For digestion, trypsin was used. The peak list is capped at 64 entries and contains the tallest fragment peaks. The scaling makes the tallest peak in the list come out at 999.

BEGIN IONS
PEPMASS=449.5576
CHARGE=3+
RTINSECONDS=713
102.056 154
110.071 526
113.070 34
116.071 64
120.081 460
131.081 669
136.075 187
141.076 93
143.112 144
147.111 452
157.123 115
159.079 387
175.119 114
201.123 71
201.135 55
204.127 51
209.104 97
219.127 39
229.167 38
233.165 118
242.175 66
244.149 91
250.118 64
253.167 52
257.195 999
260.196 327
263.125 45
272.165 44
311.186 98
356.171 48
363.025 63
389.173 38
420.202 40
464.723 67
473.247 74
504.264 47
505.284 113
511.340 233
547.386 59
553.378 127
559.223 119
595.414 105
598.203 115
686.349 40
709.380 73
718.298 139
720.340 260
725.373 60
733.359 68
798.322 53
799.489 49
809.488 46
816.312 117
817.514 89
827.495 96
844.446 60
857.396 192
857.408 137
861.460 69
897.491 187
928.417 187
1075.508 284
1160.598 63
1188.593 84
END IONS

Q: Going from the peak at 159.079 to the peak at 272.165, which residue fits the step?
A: The step is 113.086; leucine or isoleucine (L/I) has residue mass 113.084 and matches it.

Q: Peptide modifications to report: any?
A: Negative.

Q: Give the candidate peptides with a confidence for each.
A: SAIFAHSEEDLK
Reliability: very strong, 99%
Competing matches: none

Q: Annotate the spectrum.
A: [(147.111, "y1"), (260.196, "y2"), (504.264, "y4"), (720.340, "y6"), (857.396, "y7"), (464.723, "y8 2+"), (1075.508, "y9"), (1188.593, "y10"), (159.079, "b2"), (272.165, "b3"), (420.202, "y7-H2O 2+"), (131.081, "a2"), (209.104, "internal AH"), (356.171, "internal FAH"), (102.056, "immonium E"), (110.071, "immonium H"), (120.081, "immonium F")]

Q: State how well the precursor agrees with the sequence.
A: theoretical_mz=449.5577; error=-0.3 ppm.

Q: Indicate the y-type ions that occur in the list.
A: y1, y2, y4, y6, y7, y8, y9 and y10.

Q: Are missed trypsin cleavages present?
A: No.

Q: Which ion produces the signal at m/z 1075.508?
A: Peak at m/z 1075.508, assigned y9: the last 9 residues (FAHSEEDLK), charge 1+.